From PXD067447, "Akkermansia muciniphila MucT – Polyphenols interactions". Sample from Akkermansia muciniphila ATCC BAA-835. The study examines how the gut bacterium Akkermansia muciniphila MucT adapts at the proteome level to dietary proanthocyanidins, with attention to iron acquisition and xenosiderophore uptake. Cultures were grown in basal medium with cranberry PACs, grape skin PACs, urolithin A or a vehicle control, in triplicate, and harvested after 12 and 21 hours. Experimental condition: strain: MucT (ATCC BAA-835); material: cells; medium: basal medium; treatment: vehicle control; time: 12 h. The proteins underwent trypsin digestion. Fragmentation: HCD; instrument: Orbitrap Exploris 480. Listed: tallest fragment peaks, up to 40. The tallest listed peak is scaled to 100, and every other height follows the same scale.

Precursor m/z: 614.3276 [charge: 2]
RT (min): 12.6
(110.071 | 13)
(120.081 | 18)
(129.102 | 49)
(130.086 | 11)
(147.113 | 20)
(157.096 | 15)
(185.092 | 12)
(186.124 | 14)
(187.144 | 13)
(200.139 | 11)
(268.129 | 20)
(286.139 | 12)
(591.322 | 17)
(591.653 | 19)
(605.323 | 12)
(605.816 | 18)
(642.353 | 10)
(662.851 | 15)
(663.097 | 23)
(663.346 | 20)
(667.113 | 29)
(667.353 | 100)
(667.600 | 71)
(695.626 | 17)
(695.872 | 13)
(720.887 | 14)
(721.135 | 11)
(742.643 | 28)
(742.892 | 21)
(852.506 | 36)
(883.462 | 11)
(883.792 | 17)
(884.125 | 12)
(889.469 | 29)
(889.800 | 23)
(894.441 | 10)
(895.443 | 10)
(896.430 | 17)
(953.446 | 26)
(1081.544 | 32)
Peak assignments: y1 +K = 147.113 | b7 = 896.430 | b8 +G = 953.446 | b9 +K = 1081.544 | y1-18 = 129.102 | y1-17 = 130.086 | a2 = 200.139 | p-18^2 = 605.323 | p-17^2 = 605.816 | imm. F = 120.081
Potential peptides:
1) NLDRFSYGKK (prob. 90%)
PTMs: none
Matched intensity: 25%
Cleavages seen: 3 of 9
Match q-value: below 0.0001
From protein: Uncharacterized protein (Amuc_1149, B2UR90)
Organism: Akkermansia muciniphila
Order not fixed by the main ion series: N1-Y7